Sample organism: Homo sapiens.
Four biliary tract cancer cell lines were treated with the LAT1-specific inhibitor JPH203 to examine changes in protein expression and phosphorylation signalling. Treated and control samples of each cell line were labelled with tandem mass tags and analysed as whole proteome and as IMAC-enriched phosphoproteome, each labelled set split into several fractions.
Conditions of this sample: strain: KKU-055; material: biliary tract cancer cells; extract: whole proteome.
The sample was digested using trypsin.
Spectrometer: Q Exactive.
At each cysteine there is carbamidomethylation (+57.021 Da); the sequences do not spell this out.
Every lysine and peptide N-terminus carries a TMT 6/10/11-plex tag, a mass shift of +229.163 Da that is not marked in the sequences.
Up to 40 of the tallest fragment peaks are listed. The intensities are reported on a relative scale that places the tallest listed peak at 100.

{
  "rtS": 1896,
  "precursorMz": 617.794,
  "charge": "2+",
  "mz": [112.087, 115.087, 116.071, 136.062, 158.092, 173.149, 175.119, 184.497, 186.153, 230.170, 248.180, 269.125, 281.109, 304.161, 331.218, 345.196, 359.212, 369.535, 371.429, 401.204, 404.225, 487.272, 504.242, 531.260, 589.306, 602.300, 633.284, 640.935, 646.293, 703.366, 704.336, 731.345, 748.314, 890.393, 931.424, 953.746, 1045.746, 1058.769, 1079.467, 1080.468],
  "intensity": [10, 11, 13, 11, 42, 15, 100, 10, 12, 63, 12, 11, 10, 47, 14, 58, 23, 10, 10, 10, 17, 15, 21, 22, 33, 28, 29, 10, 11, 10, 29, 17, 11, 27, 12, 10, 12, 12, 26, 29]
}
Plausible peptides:
#1 EQN[Deamidated]EAEER, 99%
Calculated monoisotopic mass: 1233.5676 Da
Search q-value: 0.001
Stretches of unproven order: A5-E6
Matched peaks: 112.087: Imm-R-NH3, 158.092: y1-NH3, 175.119: y1, 230.170: intact tag, 304.161: y2, 331.218: a1, 359.212: b1, 487.272: b2, 504.242: y4, 602.300: b3, 633.284: y5, 731.345: b4, 748.314: y6, 931.424: b6